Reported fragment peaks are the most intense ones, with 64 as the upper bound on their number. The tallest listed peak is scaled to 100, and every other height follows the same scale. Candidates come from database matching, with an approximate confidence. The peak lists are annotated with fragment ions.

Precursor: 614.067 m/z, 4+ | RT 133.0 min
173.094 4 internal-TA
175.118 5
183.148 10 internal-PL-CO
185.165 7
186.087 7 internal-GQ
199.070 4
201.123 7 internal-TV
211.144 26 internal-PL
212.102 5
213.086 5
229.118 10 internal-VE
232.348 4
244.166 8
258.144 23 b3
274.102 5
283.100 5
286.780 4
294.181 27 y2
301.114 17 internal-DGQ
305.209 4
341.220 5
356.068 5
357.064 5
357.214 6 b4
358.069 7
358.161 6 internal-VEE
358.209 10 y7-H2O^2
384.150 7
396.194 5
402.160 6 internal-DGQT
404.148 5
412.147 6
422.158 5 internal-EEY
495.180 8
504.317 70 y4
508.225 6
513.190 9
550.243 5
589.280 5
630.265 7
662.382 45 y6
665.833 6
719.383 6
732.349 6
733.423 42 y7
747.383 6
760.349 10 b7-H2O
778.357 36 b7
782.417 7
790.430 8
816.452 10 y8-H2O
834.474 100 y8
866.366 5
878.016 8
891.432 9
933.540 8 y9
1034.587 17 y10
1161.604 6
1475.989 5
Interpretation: SGIVEEYLVEDGQTVTAGTPLFK
ID confidence: firm
Calculated monoisotopic mass: 2452.2373 Da | Share of listed intensity explained: 70% | Backbone bonds with an ion: 10 of 22 | Source protein: Dihydrolipoyllysine-residue succinyltransferase component of 2-oxoglutarate dehydrogenase complex, mitochondrial (MEDL_41700, A0A8S3TBG8) | Measured neutral mass: 2452.239 Da | Order not fixed by the main ion series: S1-I3, E5-Y7, L8-Q13, G18-T19, P20-L21, F22-K23

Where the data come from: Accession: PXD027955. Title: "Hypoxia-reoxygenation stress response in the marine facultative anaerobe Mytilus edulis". The specimen is from Mytilus edulis. Sample conditions: material: digestive gland mitochondria; extract: phosphoprotein enrichment; treatment: normoxic control. The proteins had been digested by trypsin. Recorded on Q Exactive.